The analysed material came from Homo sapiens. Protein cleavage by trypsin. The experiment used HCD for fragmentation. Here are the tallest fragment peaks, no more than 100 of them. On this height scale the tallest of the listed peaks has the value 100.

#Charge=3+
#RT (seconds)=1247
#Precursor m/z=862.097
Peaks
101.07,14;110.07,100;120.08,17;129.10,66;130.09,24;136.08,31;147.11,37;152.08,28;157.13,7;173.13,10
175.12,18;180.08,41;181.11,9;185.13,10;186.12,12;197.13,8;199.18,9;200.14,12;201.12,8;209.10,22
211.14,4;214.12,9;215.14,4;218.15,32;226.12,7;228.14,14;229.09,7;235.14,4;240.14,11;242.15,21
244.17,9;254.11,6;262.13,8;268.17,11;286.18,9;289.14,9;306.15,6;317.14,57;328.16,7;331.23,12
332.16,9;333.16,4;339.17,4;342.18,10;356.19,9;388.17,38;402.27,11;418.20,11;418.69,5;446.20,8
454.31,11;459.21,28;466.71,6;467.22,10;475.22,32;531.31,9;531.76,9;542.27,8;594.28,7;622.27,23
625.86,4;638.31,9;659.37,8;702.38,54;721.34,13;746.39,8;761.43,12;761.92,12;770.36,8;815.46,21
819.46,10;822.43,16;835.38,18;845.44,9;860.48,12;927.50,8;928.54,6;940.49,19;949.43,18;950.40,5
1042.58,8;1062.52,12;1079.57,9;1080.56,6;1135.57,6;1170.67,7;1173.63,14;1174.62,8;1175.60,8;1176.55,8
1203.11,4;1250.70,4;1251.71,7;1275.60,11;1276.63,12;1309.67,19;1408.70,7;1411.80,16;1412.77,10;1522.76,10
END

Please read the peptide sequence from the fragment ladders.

The precursor ion (m/z 862.097, charge 3+) has a neutral mass of 2583.269 Da.

Series: y; read from: C-terminus; start: water plus a proton (19.018):
y1 147.11: +128.09 = K
y2 218.15: +71.04 = A
y3 331.23: +113.08 = L/I
y4 402.27: +71.04 = A
y5 531.31: +129.04 = E
y6 659.37: +128.06 = Q
y7 822.43: +163.06 = Y
y9 1079.57: +257.14 = possibly E + K, or R + T
y11 1309.67: +230.10 = possibly E + T, or M + V
Last y -> MH+ (whole peptide): 1274.61 = a gap, not read here

From a start of one proton (1.007), the b ions read from the N-terminal end:
b1 180.08: +179.07 = H with the terminal +42.01
b2 317.14: +137.06 = H
b3 388.17: +71.03 = A
b4 459.21: +71.04 = A
b5 622.27: +163.06 = Y
b6 721.34: +99.07 = V
b7 835.38: +114.04 = N
b8 949.43: +114.05 = N
b9 1062.52: +113.09 = L/I
b10 1176.55: +114.03 = N

Across the two ladders, b 1176.55 to the complement of y 1309.67: 99.06 = V

Reading, N- to C-terminus: (+42.01)-HHAAYVNNLNV[230.10][257.14]YQEALAK (unresolved stretches are given as masses). L is written for L/I.

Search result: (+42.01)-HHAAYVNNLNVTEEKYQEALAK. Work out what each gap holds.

230.10 = TE (calculated 230.090)
257.14 = EK (calculated 257.138)
Whole peptide: calculated 2583.272 Da, measured 2583.269.

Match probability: 99%
Fragment assignments:
  101.07 imm Q
  110.07 imm H
  129.10 y1-H2O+
  130.09 y1-NH3+
  136.08 imm Y
  147.11 y1+
  152.08 a1+
  157.13 int. AL-CO
  180.08 b1+
  181.11 int. HA-CO
  185.13 int. AL
  186.12 int. VN-CO
  200.14 y2-H2O+
  201.12 y2-NH3+
  209.10 int. HA
  214.12 int. VN
  218.15 y2+
  228.14 int. NL
  229.09 int. NN
  289.14 a2+
  306.15 int. AAY
  317.14 b2+
  328.16 int. VNN
  331.23 y3+
  342.18 int. NNL
  388.17 b3+
  402.27 y4+
  418.20 b7++
  459.21 b4+
  475.22 b8++
  531.31 y5+
  531.76 b9++
  594.28 a5+
  622.27 b5+
  638.31 b11++
  659.37 y6+
  721.34 b6+
  822.43 y7+
  835.38 b7+
  949.43 b8+
  1062.52 b9+
  1079.57 y9+
  1176.55 b10+
  1203.11 y21++
  1309.67 y11+
  1522.76 y13+